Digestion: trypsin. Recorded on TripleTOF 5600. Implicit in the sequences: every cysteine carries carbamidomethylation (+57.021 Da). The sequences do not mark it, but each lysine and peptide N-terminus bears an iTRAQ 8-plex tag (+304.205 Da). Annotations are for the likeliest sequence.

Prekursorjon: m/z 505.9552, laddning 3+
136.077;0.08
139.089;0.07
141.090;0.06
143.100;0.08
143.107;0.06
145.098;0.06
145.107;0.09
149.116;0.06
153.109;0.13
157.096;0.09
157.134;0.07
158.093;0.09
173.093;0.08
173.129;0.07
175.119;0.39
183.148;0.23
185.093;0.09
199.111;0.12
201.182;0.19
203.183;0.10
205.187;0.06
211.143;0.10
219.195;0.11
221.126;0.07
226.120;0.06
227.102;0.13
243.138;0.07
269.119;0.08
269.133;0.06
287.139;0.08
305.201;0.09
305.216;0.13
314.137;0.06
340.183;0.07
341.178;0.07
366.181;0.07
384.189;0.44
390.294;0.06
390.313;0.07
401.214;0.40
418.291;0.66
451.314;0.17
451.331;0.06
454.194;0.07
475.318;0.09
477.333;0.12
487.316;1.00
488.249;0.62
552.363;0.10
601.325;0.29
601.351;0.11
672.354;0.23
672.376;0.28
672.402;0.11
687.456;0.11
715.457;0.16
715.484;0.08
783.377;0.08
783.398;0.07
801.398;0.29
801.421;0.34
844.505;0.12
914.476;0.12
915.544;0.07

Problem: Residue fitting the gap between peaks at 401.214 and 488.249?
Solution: A gap of 87.035 fits serine (S), residue mass 87.032.

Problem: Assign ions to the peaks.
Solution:
487.316 b2-18
418.291 b1
488.249 y4
384.189 y3-17
401.214 y3
175.119 y1
801.421 y7
601.325 y5
672.376 y6
183.148 int(PL-28)
715.457 b4
227.102 int(PE)
477.333 a2
844.505 b5
211.143 int(PL)
157.096 int(SP-28)
185.093 int(SP)
158.093 y1-17
287.139 y2-17
783.398 y7-18
915.544 b6
340.183 int(PLE)
314.137 int(SPE)
390.294 a1

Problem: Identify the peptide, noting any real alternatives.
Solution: LSPLEALSPER 99%

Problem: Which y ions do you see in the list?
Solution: y1, y3, y4, y5, y6 and y7.

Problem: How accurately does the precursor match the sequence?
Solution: The mass error is -11.4 ppm, as the calculated m/z is 505.9610.

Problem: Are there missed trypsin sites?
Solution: There are none.